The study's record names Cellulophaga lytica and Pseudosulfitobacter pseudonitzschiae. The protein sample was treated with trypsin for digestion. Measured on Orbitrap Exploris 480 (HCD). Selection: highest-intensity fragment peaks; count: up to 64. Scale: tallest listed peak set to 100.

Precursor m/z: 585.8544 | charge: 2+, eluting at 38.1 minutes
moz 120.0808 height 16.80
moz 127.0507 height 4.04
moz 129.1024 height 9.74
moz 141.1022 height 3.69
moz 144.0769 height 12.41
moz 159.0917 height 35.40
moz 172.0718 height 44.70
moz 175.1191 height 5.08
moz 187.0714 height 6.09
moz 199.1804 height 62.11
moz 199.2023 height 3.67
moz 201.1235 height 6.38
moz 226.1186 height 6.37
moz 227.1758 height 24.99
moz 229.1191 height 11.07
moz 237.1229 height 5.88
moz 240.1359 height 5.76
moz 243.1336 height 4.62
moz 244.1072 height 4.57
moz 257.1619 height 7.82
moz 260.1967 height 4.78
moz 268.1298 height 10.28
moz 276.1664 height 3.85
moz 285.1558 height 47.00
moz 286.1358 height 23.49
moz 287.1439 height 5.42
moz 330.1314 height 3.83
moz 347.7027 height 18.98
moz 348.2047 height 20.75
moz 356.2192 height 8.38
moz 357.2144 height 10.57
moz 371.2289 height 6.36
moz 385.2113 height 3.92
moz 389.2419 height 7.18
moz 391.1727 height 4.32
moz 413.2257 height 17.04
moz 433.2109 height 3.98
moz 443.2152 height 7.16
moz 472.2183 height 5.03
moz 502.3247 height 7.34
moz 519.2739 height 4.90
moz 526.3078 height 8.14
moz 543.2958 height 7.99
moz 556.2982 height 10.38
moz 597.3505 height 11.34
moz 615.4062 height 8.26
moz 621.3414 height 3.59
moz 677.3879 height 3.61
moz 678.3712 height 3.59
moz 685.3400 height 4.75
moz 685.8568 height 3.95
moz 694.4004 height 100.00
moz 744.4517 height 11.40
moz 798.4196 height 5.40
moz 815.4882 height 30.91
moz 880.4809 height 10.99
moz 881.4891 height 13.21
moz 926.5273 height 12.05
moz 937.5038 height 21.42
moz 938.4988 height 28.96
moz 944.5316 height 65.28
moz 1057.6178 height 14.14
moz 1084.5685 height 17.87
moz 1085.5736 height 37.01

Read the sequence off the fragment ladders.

The neutral mass is 1169.694 Da for the 2+ precursor at m/z 585.8544.

y ladder as read from the C-terminus, with water plus a proton (19.018) as the base:
y2 260.1967: +241.1789 = maybe K + L/I; order not shown
y3 389.2419: +129.0452 = E
y4 502.3247: +113.0828 = L/I
y5 615.4062: +113.0815 = L/I
y6 744.4517: +129.0455 = E
y7 815.4882: +71.0365 = A
y8 944.5316: +129.0434 = E
y9 1057.6178: +113.0862 = L/I
The whole peptide (MH+) lies 113.08 above the last y ion, matching L/I

In the b series, reading runs from the N-terminus and begins at a proton (1.007):
b2 227.1758: +226.1685 = possibly L/I + L/I
b3 356.2192: +129.0434 = E
b5 556.2982: +200.0790 = maybe A + E, or C + P; order not shown

Together the steps give LLEAELLE<gap 241.1789>, with each open stretch written as its mass. I and L are not distinguished.

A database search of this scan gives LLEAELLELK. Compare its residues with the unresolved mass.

LK accounts for the 241.1789 gap (calc. 241.179).
The whole peptide comes to 1169.691 Da, against 1169.694 measured.

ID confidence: near certain, 99%
Peak labels: y1-H2O at 129.1024, a2 at 199.1804, b2 at 227.1758, y2 at 260.1967, EAE internal at 330.1314, b3 at 356.2192, y3-H2O at 371.2289, y3 at 389.2419, LEAE internal at 443.2152, y4 at 502.3247, b5 at 556.2982, y5 at 615.4062, y6 at 744.4517, y7 at 815.4882, y8-H2O at 926.5273, y8 at 944.5316, y9 at 1057.6178